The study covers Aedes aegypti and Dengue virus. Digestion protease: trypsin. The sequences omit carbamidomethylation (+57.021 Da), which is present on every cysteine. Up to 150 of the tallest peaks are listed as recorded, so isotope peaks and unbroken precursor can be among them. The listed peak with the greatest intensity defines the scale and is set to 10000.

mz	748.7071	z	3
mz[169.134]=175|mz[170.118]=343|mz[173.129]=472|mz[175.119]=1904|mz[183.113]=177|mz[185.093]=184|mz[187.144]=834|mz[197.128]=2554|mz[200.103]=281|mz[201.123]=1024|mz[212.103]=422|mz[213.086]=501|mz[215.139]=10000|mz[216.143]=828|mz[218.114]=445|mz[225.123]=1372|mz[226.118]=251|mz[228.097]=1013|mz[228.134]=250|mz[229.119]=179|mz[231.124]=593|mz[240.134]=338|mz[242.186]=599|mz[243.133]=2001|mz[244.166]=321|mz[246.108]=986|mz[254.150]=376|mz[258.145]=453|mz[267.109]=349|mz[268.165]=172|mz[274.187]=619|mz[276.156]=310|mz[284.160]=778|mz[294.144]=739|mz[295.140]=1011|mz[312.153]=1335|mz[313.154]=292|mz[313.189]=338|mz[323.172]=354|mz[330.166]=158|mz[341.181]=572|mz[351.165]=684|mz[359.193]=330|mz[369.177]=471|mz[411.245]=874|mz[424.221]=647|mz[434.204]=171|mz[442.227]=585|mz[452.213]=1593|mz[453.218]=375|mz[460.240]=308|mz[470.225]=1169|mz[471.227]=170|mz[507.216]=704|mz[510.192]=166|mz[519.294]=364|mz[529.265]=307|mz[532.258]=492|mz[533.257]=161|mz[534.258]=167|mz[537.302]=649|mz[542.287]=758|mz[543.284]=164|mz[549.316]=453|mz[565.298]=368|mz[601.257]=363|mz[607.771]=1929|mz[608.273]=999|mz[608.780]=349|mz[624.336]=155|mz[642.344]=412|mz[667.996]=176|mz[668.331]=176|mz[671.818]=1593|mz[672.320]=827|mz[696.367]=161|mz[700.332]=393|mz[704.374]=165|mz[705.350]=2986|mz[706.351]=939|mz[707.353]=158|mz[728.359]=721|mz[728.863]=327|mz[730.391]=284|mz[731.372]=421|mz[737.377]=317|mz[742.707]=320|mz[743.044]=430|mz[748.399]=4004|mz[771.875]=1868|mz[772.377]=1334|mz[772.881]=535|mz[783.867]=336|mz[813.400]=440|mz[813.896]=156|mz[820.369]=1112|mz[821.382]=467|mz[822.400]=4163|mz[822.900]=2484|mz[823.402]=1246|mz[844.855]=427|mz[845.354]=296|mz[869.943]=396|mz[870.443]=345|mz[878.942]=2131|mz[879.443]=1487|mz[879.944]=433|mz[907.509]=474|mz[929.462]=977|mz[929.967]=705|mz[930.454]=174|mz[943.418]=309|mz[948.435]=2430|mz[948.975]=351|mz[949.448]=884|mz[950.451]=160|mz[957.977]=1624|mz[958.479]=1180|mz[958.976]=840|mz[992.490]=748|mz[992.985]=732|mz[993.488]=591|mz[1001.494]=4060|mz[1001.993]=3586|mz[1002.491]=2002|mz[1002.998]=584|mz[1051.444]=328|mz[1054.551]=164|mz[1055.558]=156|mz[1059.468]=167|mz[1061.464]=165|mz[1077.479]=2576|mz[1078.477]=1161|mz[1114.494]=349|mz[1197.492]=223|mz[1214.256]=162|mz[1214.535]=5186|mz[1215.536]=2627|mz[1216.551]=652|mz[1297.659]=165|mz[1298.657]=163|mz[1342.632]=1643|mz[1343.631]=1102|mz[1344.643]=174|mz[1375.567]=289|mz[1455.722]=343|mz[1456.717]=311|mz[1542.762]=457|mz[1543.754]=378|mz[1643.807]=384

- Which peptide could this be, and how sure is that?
  ELSGTLTSIKHEQDYMHVR
Assignment confidence: very high

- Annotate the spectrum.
  y1 (175.12); y2 (274.19); y3 (411.25); y4 (542.29); y5 (705.35); y6 (820.37); y7 (948.44); y8 (1077.48); y9 (1214.54); y9²⁺ (607.77); y10 (1342.63); y10²⁺ (671.82); y11 (1455.72); y11²⁺ (728.36); y12²⁺ (771.88); y13 (1643.81); y13²⁺ (822.40); y14²⁺ (878.94); y15²⁺ (929.46); y16²⁺ (957.98); y17²⁺ (1001.49); y17³⁺ (668.00); b2 (243.13); b3 (330.17); y8-H2O (1059.47); y13-H2O²⁺ (813.40); y14-H2O²⁺ (869.94); y16-H2O²⁺ (948.98); y17-H2O²⁺ (992.49); b2-H2O (225.12); b3-H2O (312.15); b4-H2O (369.18); b5-H2O (470.23); a2 (215.14); prec-H2O³⁺ (742.71); internal LS-CO (173.13); internal LS-H2O (183.11); internal LS (201.12); internal SGT-H2O (228.10); internal LSG-H2O (240.13); internal IK (242.19); internal SGT (246.11); internal LSG (258.15); internal HE (267.11); internal LSGT (359.19); internal HEQD (510.19); a2 iso1 (216.14); b3-H2O iso1 (313.15); b5-H2O iso1 (471.23); y9²⁺ iso1 (608.27); y9²⁺ iso2 (608.78); y17³⁺ iso1 (668.33); y10²⁺ iso1 (672.32); y5 iso1 (706.35); y5 iso2 (707.35); y11²⁺ iso1 (728.86); prec-H2O³⁺ iso1 (743.04); y12²⁺ iso1 (772.38); y12²⁺ iso2 (772.88); y13-H2O²⁺ iso1 (813.90); y13²⁺ iso1 (822.90); y13²⁺ iso2 (823.40); y14-H2O²⁺ iso1 (870.44); y14²⁺ iso1 (879.44); y14²⁺ iso2 (879.94); y15²⁺ iso1 (929.97); y16²⁺ iso1 (958.48); y16²⁺ iso2 (958.98); y17-H2O²⁺ iso1 (992.99); y17-H2O²⁺ iso2 (993.49); y17²⁺ iso1 (1001.99); y17²⁺ iso2 (1002.49); y17²⁺ iso3 (1003.00); y8 iso1 (1078.48); y9 iso1 (1215.54); y10 iso1 (1343.63); y10 iso2 (1344.64); y11 iso1 (1456.72)